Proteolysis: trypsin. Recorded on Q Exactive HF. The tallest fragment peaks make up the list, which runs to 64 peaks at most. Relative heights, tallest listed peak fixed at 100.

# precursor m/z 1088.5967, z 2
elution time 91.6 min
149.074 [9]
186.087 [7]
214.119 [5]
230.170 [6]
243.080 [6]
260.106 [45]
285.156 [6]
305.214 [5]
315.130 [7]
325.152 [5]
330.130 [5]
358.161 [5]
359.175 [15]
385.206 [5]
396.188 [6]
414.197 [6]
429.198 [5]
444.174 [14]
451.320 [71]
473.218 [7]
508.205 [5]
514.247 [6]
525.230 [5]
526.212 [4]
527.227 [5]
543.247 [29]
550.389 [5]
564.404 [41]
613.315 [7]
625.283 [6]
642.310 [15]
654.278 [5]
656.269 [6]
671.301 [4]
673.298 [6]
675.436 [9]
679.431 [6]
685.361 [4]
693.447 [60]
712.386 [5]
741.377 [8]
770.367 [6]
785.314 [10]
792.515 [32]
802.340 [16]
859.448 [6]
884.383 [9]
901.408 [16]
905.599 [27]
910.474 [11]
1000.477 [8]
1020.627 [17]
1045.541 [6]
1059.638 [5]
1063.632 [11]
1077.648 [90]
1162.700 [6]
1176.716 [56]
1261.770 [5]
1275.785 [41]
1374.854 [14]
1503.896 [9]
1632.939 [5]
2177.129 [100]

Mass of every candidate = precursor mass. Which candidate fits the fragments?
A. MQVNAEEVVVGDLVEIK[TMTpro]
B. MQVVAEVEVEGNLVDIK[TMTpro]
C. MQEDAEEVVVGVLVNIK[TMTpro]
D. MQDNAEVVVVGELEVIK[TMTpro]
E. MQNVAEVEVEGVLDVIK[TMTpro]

Option A. Ion types: b and y; matched: 19 for A, 5 for B, 3 for C, 5 for D and 11 for E.

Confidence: very strong
Explained peaks: y7 at 1077.648, y1 at 451.320, y3 at 693.447, y8 at 1176.716, b2 at 260.106, y2 at 564.404, y9 at 1275.785, y4 at 792.515, y5 at 905.599, y6 at 1020.627, b7 at 802.340, b8 at 901.408, b3 at 359.175, y10 at 1374.854, internal-NAEE at 444.174, b7-NH3 at 785.314, y3-H2O at 675.436, b8-NH3 at 884.383, y11 at 1503.896, b9 at 1000.477, internal-NAE at 315.130, b4 at 473.218, internal-NA at 186.087, internal-VNA at 285.156, b6-NH3 at 656.269, internal-VNAE at 414.197, b2-NH3 at 243.080, b6 at 673.298, y12 at 1632.939, tag ion at 305.214, internal-VN at 214.119, b5-NH3 at 527.227, internal-VGDL at 385.206, internal-AEE at 330.130, internal-AEEV at 429.198, internal-EEV at 358.161, y7-H2O at 1059.638